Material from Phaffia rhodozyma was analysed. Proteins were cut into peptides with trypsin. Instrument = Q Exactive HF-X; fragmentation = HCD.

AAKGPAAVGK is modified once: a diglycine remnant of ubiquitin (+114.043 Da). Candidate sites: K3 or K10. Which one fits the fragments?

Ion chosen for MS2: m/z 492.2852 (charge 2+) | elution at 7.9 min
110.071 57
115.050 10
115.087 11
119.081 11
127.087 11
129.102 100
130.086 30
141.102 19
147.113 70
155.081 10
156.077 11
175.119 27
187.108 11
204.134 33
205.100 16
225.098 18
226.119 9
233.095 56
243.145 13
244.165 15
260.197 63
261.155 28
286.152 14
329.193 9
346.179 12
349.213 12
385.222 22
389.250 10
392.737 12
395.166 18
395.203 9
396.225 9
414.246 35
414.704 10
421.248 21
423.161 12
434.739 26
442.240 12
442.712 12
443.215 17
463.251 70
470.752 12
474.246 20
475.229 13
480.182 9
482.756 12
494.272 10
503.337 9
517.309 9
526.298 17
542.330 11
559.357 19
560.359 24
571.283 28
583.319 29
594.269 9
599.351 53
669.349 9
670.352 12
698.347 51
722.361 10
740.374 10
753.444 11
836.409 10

The site that agrees with y1 at 147.113, y2 at 204.134 and y7 at 599.351 is K3 and not K10. The peptide is AAK(+114.04)GPAAVGK; the site is K3.

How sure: firm
Labelled peaks: 129.102 -> y1-H2O, 147.113 -> y1, 599.351 -> y7, 414.246 -> a4, 204.134 -> y2, 130.086 -> y1-NH3, 385.222 -> b3, 421.248 -> y8 2+, 442.240 -> b4, 542.330 -> y6, 115.087 -> a2, 187.108 -> y2-NH3, 226.119 -> int. GPA, 396.225 -> int. PAAVG